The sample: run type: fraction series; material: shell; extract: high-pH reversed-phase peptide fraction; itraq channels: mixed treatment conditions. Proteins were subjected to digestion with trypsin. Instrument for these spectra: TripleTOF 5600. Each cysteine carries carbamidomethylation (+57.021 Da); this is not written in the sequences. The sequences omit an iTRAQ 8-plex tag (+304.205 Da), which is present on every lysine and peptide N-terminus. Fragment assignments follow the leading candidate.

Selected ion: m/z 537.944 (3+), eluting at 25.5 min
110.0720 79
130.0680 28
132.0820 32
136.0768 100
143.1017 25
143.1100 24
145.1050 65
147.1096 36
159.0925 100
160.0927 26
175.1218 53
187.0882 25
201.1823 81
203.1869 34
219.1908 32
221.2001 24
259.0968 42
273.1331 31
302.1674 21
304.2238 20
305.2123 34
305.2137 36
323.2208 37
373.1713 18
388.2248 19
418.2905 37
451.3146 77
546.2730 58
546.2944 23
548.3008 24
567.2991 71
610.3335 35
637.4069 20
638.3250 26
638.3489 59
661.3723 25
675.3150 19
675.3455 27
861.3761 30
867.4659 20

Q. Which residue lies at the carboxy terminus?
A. Residue: arginine (R).

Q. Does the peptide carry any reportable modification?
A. Yes, the following: deamidation on N2.

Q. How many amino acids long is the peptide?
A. Peptide length = 10 residues.

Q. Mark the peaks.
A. 110.07 immonium H; 136.08 immonium Y; 159.09 immonium W; 175.12 y1; 305.21 tag ion; 546.27 y4; 567.30 b2; 610.33 a3; 638.35 b3; 675.32 y5; 861.38 y6

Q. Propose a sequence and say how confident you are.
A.
* FN(deam)ALWEAHYR (95%)